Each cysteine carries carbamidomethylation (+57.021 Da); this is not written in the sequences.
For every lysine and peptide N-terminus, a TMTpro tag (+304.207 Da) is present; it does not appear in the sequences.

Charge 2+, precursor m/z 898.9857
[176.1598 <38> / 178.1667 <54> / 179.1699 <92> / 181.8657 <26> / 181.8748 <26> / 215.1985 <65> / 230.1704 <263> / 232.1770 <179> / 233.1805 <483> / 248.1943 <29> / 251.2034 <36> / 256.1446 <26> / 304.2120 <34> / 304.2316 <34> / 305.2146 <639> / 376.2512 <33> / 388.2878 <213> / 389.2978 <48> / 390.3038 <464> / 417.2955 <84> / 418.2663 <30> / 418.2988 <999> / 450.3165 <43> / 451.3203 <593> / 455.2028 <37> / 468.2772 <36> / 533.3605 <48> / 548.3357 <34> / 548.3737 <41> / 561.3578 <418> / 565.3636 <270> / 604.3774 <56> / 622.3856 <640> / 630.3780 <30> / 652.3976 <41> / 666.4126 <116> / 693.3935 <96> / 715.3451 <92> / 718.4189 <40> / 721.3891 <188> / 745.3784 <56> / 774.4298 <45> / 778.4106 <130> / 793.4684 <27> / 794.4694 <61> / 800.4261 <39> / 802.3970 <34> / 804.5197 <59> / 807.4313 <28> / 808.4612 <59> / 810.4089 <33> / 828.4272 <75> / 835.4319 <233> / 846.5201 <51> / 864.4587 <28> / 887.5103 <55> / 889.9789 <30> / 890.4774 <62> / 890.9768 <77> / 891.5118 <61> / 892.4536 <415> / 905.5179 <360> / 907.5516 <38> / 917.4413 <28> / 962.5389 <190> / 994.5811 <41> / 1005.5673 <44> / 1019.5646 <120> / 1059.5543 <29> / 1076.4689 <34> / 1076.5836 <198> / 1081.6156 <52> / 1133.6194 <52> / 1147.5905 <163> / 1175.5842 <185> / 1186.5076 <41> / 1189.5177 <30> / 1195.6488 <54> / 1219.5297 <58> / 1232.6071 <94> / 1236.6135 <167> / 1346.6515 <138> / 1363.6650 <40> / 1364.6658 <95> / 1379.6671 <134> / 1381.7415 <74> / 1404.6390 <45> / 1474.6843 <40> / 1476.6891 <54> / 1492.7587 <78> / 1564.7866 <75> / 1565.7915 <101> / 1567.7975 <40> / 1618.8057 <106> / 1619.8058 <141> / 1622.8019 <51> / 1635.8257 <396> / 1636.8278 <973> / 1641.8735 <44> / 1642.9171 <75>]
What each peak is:
m/z 418.2988: b1
m/z 622.3856: y3
m/z 305.2146: cleaved tag
m/z 451.3203: y1
m/z 390.3038: a1
m/z 561.3578: b2
m/z 892.4536: b6
m/z 905.5179: y5
m/z 565.3636: y2
m/z 835.4319: b5
m/z 1076.5836: y8
m/z 962.5389: y6
m/z 721.3891: b3
m/z 1175.5842: b8
m/z 1236.6135: y9
m/z 1147.5905: a8
m/z 1346.6515: b10
m/z 1379.6671: y10
m/z 778.4106: b4
m/z 1019.5646: y7
m/z 693.3935: a3
m/z 1232.6071: b9
m/z 890.9768: precursor-NH3++ isotope
m/z 890.4774: precursor-NH3++
m/z 808.4612: y4
m/z 604.3774: y3-H2O
m/z 533.3605: a2
m/z 455.2028: int PWGN
m/z 548.3357: y2-NH3
m/z 889.9789: precursor-H2O++
m/z 1059.5543: y8-NH3
m/z 864.4587: a6
m/z 807.4313: a5
Hits:
#1 LE[+14.0157]CGGGPWGNK | 0.90
Elemental formula: C67[13C]14H127N17[15N]4O22S | Precursor mass error: +1.8 ppm | Cleavages seen: 10 of 10 | Taxon: Homo sapiens | Precursor neutral mass: 1795.957 Da | Residues whose order the peaks leave open: none

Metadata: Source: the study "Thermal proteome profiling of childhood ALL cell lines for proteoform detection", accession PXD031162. The sample was taken from Homo sapiens. Sample conditions: material: cells; health: childhood B cell precursor acute lymphoblastic leukemia; extract: soluble protein after heat treatment; fraction: 56. Peptides were produced with trypsin as the protease. Instrument: Q Exactive HF (fragmentation by HCD).